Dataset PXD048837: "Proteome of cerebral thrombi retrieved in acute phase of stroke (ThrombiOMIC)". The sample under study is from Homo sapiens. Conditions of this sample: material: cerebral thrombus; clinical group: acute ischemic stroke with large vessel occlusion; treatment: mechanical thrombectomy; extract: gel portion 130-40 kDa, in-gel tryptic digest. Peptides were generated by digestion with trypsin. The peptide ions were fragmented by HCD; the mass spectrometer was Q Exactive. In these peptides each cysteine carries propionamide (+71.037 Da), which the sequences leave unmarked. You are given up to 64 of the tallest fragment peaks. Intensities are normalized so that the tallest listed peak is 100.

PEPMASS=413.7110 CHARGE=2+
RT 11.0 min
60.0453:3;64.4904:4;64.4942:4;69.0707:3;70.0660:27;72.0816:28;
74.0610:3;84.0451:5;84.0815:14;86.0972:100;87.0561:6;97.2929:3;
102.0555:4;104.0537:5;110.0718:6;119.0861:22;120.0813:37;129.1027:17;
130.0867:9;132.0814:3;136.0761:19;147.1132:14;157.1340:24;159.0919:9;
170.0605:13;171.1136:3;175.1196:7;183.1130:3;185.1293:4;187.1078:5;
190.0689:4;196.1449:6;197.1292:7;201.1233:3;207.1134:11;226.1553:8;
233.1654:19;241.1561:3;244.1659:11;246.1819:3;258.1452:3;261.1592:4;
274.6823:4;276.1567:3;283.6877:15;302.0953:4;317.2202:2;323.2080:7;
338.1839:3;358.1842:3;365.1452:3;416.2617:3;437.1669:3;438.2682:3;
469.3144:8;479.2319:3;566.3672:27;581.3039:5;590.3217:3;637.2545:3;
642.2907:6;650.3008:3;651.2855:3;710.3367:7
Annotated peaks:
147.1132 y1 +K
479.2319 y4 +SNM
642.2907 y5 +Y
185.1293 b2 +AI
129.1027 y1-18
130.0867 y1-17
157.1340 a2
365.1452 internal YSN
60.0453 S immonium
84.0815 K-17 immonium
86.0972 L/I immonium
87.0561 N immonium
104.0537 M immonium
136.0761 Y immonium
Best match: AIYSNMK
Probability: 90%
Precursor error: +2.4 ppm; Backbone bonds with an ion: 3 of 6; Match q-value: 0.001; Source protein: Sarcoplasmic/endoplasmic reticulum calcium ATPase 3 (ATP2A3, Q93084); Protein positions: 752-758; Measured neutral mass: 825.407 Da; Residues whose order the peaks leave open: A1-I2, S4-M6